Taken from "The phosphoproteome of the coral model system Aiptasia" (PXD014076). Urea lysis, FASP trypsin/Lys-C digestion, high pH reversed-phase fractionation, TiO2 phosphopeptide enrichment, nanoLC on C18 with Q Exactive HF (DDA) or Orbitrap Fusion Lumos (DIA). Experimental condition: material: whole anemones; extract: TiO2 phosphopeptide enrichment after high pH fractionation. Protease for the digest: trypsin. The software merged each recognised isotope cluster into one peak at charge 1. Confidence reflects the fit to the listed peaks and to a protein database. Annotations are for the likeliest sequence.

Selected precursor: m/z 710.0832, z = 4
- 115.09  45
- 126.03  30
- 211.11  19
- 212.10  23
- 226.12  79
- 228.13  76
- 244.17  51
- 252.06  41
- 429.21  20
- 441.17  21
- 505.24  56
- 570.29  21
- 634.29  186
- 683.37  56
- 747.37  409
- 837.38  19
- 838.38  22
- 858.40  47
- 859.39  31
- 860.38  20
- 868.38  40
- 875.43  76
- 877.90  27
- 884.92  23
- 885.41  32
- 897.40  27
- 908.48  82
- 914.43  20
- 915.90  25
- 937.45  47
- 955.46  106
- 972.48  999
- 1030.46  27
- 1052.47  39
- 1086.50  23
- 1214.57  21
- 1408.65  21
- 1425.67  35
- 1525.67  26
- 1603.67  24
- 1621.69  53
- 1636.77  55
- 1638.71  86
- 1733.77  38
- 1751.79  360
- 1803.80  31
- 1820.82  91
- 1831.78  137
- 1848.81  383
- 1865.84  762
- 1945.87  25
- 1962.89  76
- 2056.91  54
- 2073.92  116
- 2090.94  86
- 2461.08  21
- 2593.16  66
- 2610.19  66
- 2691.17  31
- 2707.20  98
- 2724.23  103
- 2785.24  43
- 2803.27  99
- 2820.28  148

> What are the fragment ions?
211.11 b2-NH3, 212.10 internal PN, 226.12 internal PQ, 228.13 b2, 244.17 y2, 429.21 y7-H2O^2, 441.17 internal NPND, 505.24 y4, 570.29 y5-CH4SO, 634.29 y5, 683.37 y6-CH4SO, 747.37 y6, 858.40 y7-NH3, 875.43 y7, 897.40 b8-NH3, 908.48 y8-CH4SO, 914.43 b8, 955.46 y8-NH3, 972.48 y8, 1214.57 b11, 1408.65 b13-NH3, 1425.67 b13, 1636.77 b15, 1733.77 b16-H2O, 1751.79 b16, 1848.81 b17-NH3, 1865.84 b17, 1945.87 b18-NH3, 1962.89 b18, 2073.92 b19-NH3, 2090.94 b19, 2593.16 y23-NH3, 2610.19 y23, 2707.20 y24-NH3, 2724.23 y24

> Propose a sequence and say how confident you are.
INNTDKNNN(+0.98)GKPNPNDNPQLEM(+15.99)NPK
Match confidence: 90%
Alternatives: none

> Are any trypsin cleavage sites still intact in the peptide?
1: after K6.

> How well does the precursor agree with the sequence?
The computed m/z is 710.0834; the error is therefore -0.3 ppm.

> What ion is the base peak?
m/z 972.48 represents y8, namely the last 8 residues (PQLEMNPK), charge 1+.